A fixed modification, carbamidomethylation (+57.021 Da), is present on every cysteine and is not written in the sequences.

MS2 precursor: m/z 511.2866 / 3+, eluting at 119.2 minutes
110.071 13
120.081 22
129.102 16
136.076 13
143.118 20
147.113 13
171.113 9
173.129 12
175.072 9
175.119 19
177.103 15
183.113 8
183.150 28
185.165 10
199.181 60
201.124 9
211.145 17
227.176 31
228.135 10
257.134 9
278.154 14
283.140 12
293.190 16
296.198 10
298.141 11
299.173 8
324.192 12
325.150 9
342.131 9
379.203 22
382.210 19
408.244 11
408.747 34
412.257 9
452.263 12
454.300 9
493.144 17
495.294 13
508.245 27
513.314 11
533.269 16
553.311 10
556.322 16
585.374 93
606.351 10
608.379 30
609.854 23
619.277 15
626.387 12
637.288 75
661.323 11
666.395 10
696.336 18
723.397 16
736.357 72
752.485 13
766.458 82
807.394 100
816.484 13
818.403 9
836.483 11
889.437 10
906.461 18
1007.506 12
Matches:
1) LLVGAATVAVEETMK (near certain, 99%)
Formula: C67H118N16O22S
Theoretical neutral mass: 1530.8327 Da
Precursor mass error: +3.4 ppm
Bonds covered: 11 of 14
Protein: Uncharacterized protein Rv1109c (Rv1109c, P9WM59)
Order not fixed by the main ion series: V3-A5
Peaks accounted for: 129.10: y1-H2O, 147.11: y1, 199.18: a2, 227.18: b2, 228.14: internal VGA, 278.15: y2, 299.17: internal VGAA, 379.20: y3, 454.30: b5, 508.25: y4, 608.38: b7-H2O, 619.28: y5-H2O, 626.39: b7, 637.29: y5, 736.36: y6, 807.39: y7, 889.44: y8-NH3, 906.46: y8, 1007.51: y9

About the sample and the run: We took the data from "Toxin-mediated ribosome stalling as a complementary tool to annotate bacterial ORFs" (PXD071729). The biological source of the sample is Mycobacterium tuberculosis H37Rv. The proteins had been digested by trypsin. The instrument used was Orbitrap Eclipse.